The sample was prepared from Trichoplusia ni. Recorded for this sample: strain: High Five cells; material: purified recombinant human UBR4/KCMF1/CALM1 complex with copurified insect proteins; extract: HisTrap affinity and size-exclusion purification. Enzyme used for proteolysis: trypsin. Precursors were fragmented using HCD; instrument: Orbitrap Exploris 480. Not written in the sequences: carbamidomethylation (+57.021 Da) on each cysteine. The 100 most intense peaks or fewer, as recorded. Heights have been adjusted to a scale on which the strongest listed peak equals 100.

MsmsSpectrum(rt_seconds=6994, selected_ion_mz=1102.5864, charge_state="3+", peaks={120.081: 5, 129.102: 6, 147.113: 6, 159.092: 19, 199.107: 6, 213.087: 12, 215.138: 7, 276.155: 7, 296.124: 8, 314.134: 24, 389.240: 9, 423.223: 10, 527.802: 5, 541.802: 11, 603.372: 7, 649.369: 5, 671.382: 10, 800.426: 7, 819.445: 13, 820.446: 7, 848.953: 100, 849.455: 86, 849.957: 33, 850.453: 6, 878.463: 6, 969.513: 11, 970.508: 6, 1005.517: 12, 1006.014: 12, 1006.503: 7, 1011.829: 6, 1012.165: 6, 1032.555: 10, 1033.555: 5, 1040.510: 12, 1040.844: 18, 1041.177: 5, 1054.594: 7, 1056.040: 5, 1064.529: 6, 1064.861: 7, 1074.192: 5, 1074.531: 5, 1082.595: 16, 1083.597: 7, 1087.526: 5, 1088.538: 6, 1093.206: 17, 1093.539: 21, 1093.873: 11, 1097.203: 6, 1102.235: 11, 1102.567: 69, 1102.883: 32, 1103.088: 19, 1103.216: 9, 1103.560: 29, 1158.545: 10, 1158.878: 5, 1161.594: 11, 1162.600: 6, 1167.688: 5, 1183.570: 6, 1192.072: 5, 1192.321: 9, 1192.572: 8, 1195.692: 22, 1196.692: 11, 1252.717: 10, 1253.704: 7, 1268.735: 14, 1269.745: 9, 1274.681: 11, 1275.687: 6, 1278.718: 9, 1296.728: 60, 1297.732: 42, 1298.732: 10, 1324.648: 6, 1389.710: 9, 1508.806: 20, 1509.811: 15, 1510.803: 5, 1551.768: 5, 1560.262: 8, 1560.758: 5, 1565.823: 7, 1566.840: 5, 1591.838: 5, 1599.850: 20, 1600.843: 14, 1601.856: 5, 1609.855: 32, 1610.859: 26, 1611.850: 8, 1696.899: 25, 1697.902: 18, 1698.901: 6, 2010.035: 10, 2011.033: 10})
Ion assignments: y1 = 147.11 | y2 = 276.16 | y3 = 389.24 | y5 = 603.37 | y7 = 819.45 | y9 = 1032.56 | y10 = 1161.59 | y11 = 1274.68 | y12 = 1389.71 | y14 = 1599.85 | y14 2+ = 800.43 | y15 = 1696.90 | y15 2+ = 848.95 | y18 = 2010.04 | y18 2+ = 1005.52 | y19 2+ = 1056.04 | b6 = 671.38 | b9 = 969.51 | b10 = 1082.60 | b10 2+ = 541.80 | b12 = 1296.73 | b14 = 1508.81 | b15 = 1609.86 | y1-H2O = 129.10 | b12-H2O = 1278.72 | b15-H2O = 1591.84 | a10 = 1054.59 | a12 = 1268.74 | int. TP = 199.11 | int. PD = 213.09 | int. LT = 215.14 | int. TPD-H2O = 296.12 | int. TPD = 314.13 | int. PPLD = 423.22 | y7 isotope = 820.45 | y15 2+ isotope = 849.46 | y15 2+ 2nd isotope = 849.96 | y15 2+ 3rd isotope = 850.45 | y18 2+ isotope = 1006.01 | y9 isotope = 1033.56 | b10 isotope = 1083.60 | y10 isotope = 1162.60 | a12 isotope = 1269.75 | y11 isotope = 1275.69 | b12 isotope = 1297.73 | b12 2nd isotope = 1298.73 | b14 isotope = 1509.81 | b14 2nd isotope = 1510.80 | y14 isotope = 1600.84 | y14 2nd isotope = 1601.86 | b15 isotope = 1610.86 | b15 2nd isotope = 1611.85 | y15 isotope = 1697.90 | y15 2nd isotope = 1698.90 | y18 isotope = 2011.03
Best hit: SSLLNRPSNILTPDTPPLDLENVSETLLEK
Conf.: 99%
Molecular formula: C144H241N37O51
Calculated monoisotopic mass: 3304.7402 Da
Error: -0.9 ppm
Intensity explained: 64%
Cleavages seen: 17 of 29
Protein: Cytokine-like nuclear factor N-PAC (LOC113502935, A0A7E5WIG1)
Precursor neutral mass: 3304.737 Da